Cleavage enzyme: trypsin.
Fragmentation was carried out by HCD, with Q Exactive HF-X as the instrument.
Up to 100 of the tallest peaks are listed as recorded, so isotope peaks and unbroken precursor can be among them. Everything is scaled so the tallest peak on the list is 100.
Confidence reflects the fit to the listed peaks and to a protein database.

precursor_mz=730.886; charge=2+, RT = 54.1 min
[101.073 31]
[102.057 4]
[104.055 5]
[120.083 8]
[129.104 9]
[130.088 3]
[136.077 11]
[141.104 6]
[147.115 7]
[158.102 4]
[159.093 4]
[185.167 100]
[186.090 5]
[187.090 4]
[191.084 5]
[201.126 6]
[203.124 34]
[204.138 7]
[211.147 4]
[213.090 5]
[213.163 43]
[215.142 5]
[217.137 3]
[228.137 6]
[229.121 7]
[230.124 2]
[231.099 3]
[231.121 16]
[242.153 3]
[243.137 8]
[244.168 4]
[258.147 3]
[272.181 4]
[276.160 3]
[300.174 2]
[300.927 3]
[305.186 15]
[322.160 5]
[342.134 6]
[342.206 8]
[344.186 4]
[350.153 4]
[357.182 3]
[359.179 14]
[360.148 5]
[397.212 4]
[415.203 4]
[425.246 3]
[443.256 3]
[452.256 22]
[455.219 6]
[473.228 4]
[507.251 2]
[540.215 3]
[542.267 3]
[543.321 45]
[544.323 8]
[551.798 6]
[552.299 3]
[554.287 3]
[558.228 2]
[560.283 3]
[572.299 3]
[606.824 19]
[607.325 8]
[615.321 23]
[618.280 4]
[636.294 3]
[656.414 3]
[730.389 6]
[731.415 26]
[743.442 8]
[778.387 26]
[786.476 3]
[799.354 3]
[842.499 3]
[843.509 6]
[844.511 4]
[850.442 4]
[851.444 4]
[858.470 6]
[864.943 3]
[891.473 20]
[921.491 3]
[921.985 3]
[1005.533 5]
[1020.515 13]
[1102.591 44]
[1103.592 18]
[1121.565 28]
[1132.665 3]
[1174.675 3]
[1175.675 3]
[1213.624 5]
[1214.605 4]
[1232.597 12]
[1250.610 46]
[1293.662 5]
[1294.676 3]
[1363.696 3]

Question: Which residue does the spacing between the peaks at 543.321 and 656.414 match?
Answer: Observed difference: 113.093. Matching residue: leucine or isoleucine (L/I). Residue mass: 113.084.

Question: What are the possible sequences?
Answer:
  MVQPFDSLPGIEK - 0.99

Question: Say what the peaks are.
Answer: 101.07 is immonium Q, 102.06 is immonium E, 104.06 is immonium M, 120.08 is immonium F, 129.10 is y1-H2O+, 130.09 is y1-NH3+, 147.12 is y1+, 203.12 is a2+, 231.12 is b2+, 258.15 is y2-H2O+, 276.16 is y2+, 359.18 is b3+, 397.21 is int(PGIE), 543.32 is y5+, 544.32 is y5+ iso1, 551.80 is y10++, 552.30 is y10++ iso1, 606.82 is y11-H2O++, 607.33 is y11-H2O++ iso1, 656.41 is y6+, 743.44 is y7+, 858.47 is y8+, 1005.53 is y9+, 1102.59 is y10+, 1103.59 is y10+ iso1, 1213.62 is y11-NH3+

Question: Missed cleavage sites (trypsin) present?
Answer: None were missed.

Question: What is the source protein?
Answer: Peptide methionine sulfoxide reductase MsrA (msrA, A0AB35FXN6, Leuconostoc gelidum), residues 18 to 30 (shared; other genes: 1).